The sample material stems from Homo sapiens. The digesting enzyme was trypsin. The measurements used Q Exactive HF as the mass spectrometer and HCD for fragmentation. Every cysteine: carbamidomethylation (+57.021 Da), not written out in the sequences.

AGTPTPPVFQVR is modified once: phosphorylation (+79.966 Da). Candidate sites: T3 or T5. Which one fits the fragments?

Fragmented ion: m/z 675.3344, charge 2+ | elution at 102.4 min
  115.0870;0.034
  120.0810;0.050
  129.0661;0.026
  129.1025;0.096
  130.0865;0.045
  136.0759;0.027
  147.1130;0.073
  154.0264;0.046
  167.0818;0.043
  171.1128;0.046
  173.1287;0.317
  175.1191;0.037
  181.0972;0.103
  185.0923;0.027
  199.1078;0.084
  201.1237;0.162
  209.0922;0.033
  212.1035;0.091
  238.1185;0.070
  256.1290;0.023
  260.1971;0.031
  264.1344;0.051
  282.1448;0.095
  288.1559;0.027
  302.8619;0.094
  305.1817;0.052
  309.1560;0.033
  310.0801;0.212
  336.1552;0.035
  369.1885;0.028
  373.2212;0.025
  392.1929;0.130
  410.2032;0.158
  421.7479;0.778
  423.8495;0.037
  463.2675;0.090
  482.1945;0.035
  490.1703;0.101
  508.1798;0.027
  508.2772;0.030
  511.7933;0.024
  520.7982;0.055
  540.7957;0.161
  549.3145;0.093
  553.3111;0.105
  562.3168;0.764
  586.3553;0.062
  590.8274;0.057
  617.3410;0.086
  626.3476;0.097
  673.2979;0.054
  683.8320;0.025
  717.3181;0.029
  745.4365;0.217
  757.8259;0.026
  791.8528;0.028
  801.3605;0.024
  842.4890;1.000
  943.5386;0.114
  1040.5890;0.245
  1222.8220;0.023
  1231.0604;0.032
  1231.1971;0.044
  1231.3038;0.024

Compatible with b3 at 310.0801, y8 at 943.5386 and y9 at 1040.5890: T3. Not compatible: T5. Assigned site T3: AGT(ph)PTPPVFQVR.

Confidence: 99%
What each peak is: 120.0810 (imm(F)), 129.0661 (b2), 171.1128 (internal PT-28), 175.1191 (y1), 181.0972 (internal PT-18), 199.1078 (internal PT), 212.1035 (b3-98), 309.1560 (b4-98), 310.0801 (b3), 373.2212 (y6^2+), 410.2032 (b5-98), 421.7479 (y7^2+), 463.2675 (y8-18^2+), 490.1703 (b5-18), 508.1798 (b5), 511.7933 (y9-18^2+), 520.7982 (y9^2+), 549.3145 (y4), 562.3168 (y10-98^2+), 590.8274 (y11-98^2+), 626.3476 (prec-98^2+), 745.4365 (y6), 801.3605 (b8), 842.4890 (y7), 943.5386 (y8), 1040.5890 (y9)